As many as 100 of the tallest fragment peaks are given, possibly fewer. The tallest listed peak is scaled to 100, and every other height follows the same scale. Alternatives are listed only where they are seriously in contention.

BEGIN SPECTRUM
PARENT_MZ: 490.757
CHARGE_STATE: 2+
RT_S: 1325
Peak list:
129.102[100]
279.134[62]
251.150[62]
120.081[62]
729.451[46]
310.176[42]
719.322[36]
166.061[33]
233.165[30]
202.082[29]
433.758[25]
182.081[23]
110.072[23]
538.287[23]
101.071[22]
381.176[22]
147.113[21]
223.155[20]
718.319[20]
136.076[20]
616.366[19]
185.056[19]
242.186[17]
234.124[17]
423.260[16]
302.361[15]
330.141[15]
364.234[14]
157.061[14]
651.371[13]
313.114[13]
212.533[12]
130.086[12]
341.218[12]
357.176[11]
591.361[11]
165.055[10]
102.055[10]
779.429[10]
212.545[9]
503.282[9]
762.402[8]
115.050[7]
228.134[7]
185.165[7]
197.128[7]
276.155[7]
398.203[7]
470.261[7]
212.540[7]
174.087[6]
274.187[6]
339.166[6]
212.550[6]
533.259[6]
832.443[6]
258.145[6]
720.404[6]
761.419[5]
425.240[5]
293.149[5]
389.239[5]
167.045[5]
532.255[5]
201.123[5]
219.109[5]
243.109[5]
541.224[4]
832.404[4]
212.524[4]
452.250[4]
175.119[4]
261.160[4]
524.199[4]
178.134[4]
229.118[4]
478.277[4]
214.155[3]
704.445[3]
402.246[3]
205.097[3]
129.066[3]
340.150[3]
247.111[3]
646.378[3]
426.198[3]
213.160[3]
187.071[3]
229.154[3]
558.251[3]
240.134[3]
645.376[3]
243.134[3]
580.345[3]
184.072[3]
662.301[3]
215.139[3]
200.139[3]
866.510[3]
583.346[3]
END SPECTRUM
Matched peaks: 182.081 -> y1+, 310.176 -> y2+, 423.260 -> y3+, 538.287 -> y4+, 651.371 -> y5+, 779.429 -> y6+, 202.082 -> b2+, 330.141 -> b3+, 558.251 -> b5+, 293.149 -> y2-NH3+, 761.419 -> y6-H2O+, 762.402 -> y6-NH3+, 184.072 -> b2-H2O+, 185.056 -> b2-NH3+, 313.114 -> b3-NH3+, 426.198 -> b4-NH3+, 541.224 -> b5-NH3+, 174.087 -> a2+, 357.176 -> internal-QID, 470.261 -> internal-QIDI, 101.071 -> Q immonium, 136.076 -> Y immonium
Best hit: SNQIDIKY (99%)
PTMs: none
Molecular formula: C43H69N11O15
Cleavages seen: 6 of 7
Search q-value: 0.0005
Peptide ends: one end was not made by the enzyme
Order not shown by the fragments: S1-N2

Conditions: This one is from Legionella pneumophila. The protease here was trypsin. Mass spectrometer: Q Exactive. Fragmentation method: HCD.